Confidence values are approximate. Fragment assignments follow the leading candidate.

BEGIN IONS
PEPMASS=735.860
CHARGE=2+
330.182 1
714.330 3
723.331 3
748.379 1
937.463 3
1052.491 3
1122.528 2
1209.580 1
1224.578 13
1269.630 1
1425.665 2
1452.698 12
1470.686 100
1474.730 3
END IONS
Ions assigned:
| m/z | ion |
|---|---|
| 723.331 | y6 |
| 937.463 | y7 +K[+86.0368] |
| 1052.491 | y8 +D |
| 1224.578 | y10 +TA |
| 330.182 | b3-H2O |
Proposed peptide: FVTADK[+86.0368]FDENAK
Match probability: 0.40

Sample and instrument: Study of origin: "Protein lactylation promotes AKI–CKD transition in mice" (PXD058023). Sample organism: Mus musculus. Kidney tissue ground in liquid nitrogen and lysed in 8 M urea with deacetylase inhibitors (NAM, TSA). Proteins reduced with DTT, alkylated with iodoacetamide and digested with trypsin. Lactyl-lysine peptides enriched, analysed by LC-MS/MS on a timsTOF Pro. Experimental condition: material: kidney. Peptides were produced with trypsin as the protease. Analysis was carried out on timsTOF Pro. The peak lists were processed by MaxQuant, which moves fragments of known charge to their 1+ m/z.